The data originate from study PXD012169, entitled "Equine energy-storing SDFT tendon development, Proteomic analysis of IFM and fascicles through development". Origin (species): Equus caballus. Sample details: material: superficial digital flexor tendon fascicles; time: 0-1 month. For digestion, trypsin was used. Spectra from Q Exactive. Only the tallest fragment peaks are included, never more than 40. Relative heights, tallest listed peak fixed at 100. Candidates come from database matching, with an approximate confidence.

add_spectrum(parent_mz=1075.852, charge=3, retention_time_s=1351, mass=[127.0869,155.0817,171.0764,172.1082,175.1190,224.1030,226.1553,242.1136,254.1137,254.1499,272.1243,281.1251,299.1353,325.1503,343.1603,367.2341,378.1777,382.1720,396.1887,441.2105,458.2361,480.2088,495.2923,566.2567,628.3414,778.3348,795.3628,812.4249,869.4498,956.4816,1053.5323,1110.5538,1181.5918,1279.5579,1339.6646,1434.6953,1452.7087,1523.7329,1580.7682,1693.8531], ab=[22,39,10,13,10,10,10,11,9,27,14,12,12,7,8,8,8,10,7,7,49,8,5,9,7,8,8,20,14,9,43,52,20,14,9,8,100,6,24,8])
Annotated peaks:
175.1190: y1
458.2361: y4
628.3414: y6
812.4249: y8
869.4498: y9
956.4816: y10
1053.5323: y11
1110.5538: y12
1181.5918: y13
1339.6646: y15
1452.7087: y16
1523.7329: y17
1580.7682: y18
1693.8531: y19
155.0817: b2
242.1136: b3
299.1353: b4
396.1887: b5
566.2567: b7
1279.5579: b14
441.2105: y4-NH3
1434.6953: y16-H2O
224.1030: b3-H2O
281.1251: b4-H2O
378.1777: b5-H2O
127.0869: a2
171.0764: int P[Oxidation]G
254.1137: int P[Oxidation]GT-H2O
254.1499: int PGV
272.1243: int P[Oxidation]GT
325.1503: int GPP[Oxidation]G
343.1603: int AP[Oxidation]GT
367.2341: int PGVL
495.2923: int PGVLGA
Candidates, best first: {"GPSGPP[Oxidation]GP[Oxidation]DGNKGEPGVLGAP[Oxidation]GTAGPSGPSGLPGER": "possible", "GPSGPP[Oxidation]GPDGNKGEP[Oxidation]GVLGAP[Oxidation]GTAGPSGPSGLPGER": "unlikely"}
Same sequence; the site is what is uncertain.
Neutral mass: 3224.534 Da